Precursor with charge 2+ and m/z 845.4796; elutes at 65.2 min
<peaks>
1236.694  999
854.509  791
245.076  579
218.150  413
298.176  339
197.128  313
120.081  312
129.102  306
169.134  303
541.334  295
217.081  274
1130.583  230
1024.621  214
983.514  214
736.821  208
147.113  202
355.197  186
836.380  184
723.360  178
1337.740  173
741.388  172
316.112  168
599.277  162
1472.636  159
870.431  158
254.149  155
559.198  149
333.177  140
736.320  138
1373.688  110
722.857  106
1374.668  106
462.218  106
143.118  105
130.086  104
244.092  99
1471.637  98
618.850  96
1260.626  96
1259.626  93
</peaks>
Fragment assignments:
m/z 129.10: a2
m/z 254.15: b3
m/z 298.18: int PVT
m/z 618.85: y12 2+
m/z 723.36: b8
m/z 854.51: y8
m/z 1024.62: y10
m/z 1236.69: y12
m/z 1337.74: y13
Leading candidate: GVPVTPDGIPTPALLSR [90%]
Modified residues: none | Elemental formula: C76H128N20O23 | Calculated mass: 1688.9461 Da | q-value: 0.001 | Order not fixed by the main ion series: G1-P3, P6-D7, P10-R17

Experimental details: Recorded for this sample: organism: Metallosphaera javensis and Candidatus Micrarchaeota ARM-1; material: whole cells; treatment: co-culture with symbiont ARM-1. The digesting enzyme was trypsin. Instrument: Orbitrap Exploris 480, HCD.